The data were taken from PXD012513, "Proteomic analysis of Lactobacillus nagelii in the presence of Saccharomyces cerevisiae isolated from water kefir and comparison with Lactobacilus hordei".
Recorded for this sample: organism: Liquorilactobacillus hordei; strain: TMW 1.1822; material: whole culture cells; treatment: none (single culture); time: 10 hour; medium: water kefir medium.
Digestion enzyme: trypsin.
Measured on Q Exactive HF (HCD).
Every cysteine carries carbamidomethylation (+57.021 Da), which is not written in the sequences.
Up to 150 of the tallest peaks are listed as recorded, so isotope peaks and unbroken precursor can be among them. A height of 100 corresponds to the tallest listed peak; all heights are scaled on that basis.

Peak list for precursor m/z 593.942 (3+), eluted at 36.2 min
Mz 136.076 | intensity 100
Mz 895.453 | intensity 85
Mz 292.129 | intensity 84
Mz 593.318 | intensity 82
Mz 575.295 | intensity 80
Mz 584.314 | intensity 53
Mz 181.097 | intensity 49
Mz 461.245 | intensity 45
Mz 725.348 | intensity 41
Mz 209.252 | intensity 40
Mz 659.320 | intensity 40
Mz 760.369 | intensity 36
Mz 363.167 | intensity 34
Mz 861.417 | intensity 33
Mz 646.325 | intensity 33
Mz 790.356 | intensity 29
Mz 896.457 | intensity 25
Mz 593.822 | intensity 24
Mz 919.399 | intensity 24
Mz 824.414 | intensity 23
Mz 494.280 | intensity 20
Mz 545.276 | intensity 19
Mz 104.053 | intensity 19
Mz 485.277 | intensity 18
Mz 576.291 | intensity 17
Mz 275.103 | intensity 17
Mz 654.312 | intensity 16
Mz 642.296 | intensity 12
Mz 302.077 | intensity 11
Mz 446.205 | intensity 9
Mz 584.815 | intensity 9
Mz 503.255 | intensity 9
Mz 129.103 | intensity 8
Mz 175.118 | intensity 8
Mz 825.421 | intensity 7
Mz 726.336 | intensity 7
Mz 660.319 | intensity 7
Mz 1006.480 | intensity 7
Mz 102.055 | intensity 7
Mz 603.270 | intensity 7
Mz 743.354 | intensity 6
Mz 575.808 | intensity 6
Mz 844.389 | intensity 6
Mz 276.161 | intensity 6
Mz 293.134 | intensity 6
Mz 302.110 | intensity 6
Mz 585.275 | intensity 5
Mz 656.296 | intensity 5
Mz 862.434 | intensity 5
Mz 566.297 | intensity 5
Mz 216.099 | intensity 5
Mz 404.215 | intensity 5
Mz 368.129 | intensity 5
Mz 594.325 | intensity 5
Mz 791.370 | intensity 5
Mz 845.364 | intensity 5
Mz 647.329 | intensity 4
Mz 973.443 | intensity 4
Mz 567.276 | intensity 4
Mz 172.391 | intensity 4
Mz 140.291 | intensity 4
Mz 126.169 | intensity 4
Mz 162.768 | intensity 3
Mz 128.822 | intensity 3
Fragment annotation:
y1	175.118
y4	461.245
y6	646.325
y7	760.369
y8	861.417
b4	446.205
b5	545.276
b6	659.320
b7	790.356
b8	919.399
b11^2	603.270
y8-17	844.389
b6-17	642.296
imm E	102.055
imm M	104.053
y6 M+1	647.329
b6 M+1	660.319
Putative peptide: KGEMVNMETNANGQTR (confidence 99%)
Formula: C69H118N24O27S2
Calculated mass: 1778.8040 Da
Matched intensity: 26%
Cleavages seen: 10 of 15
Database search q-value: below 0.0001
Taxon: Liquorilactobacillus hordei
Measured neutral mass: 1778.804 Da
Residues the ladder does not order: K1-M4, G13-T15
Apparently also in the isolation window: YQAVASYQEK (2+), giving b2 292.129, b3 363.167, y3 404.215, y4 567.276, y5 654.312, y6 725.348, y7 824.414, y8 895.453